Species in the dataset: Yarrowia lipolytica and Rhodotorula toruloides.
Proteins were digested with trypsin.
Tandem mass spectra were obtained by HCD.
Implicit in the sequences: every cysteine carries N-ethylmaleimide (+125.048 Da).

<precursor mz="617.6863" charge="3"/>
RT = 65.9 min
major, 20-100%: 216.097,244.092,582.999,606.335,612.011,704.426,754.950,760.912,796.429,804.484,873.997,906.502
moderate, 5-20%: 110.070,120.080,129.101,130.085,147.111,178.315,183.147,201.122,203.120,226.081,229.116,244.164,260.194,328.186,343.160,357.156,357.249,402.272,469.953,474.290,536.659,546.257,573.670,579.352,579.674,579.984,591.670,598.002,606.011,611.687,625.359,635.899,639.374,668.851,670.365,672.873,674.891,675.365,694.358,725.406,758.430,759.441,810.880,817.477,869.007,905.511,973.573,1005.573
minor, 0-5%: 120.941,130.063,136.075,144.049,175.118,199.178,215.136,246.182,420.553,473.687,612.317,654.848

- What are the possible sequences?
  NEVTHIFREPIIAAIK (0.99)

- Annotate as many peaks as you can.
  {"imm. H": 110.07, "imm. F": 120.08, "y1-H2O+": 129.10, "y1-NH3+": 130.09, "y1+": 147.11, "internal VT": 201.12, "a2+": 216.10, "b2-H2O+": 226.08, "internal EV": 229.12, "b2+": 244.09, "y2+": 260.19, "b3+": 343.16, "y4+": 402.27, "y14+++": 536.66, "y10++": 579.35, "y15+++": 579.67, "prec-H2O+++": 611.69, "prec-NH3+++": 612.01, "b10++": 612.32, "y11++": 635.90, "b11++": 668.85, "b6+": 694.36, "y12++": 704.43, "b12++": 725.41, "y13++": 754.95, "b13++": 760.91, "b14++": 796.43, "y14++": 804.48, "y15++": 869.01}